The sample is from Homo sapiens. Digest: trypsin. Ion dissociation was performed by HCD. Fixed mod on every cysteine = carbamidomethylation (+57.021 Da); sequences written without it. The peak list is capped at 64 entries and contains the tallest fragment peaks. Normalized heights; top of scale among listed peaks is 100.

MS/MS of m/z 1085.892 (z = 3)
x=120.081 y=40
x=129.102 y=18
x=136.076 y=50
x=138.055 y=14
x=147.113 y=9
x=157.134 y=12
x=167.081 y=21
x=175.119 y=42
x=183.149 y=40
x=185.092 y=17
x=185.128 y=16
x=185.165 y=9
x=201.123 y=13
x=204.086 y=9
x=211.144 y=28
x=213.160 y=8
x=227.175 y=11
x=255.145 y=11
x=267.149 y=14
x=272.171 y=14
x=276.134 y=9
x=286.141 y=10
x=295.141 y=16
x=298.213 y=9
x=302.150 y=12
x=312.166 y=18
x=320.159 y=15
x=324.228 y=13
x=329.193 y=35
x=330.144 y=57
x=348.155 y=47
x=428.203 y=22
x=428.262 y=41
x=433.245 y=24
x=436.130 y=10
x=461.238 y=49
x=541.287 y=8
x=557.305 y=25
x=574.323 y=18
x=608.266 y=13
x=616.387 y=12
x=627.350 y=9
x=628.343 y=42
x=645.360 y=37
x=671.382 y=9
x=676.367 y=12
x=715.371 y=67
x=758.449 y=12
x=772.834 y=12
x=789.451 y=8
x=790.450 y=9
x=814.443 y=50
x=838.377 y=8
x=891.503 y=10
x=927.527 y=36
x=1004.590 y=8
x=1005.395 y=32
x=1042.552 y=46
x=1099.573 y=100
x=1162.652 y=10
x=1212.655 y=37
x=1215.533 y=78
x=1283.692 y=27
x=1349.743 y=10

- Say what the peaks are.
  120.081: imm. F
136.076: imm. Y
157.134: internal-IA-28
167.081: internal-PS-18
175.119: y1
183.149: internal-PI-28
185.092: internal-PS
185.128: internal-IA
185.165: internal-LV-28
211.144: internal-PI
213.160: internal-LV
227.175: internal-LI
255.145: y2-17
267.149: a2
272.171: y2
276.134: internal-FQ
286.141: internal-IGD
295.141: b2
298.213: internal-LIA
312.166: y3-17
329.193: y3
330.144: internal-PSY-18
348.155: internal-PSY
428.262: y4
436.130: internal-QM[+15.9949]C
461.238: internal-IPSY
541.287: y11-18^2+
557.305: y5
574.323: internal-PSYLI
628.343: y6
645.360: internal-PSYLIA
715.371: y7
814.443: y8
927.527: y9
1005.395: b7
1042.552: y10
1099.573: y11
1212.655: y12
1215.533: b9
1283.692: y13

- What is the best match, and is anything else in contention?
  FFFQM[+15.9949]CQPIPSYLIALAIGDLVSAEVGPR
Probability correct: 0.99

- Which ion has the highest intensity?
  m/z 1099.573 = y11; the last 11 residues (GDLVSAEVGPR), charge 1+.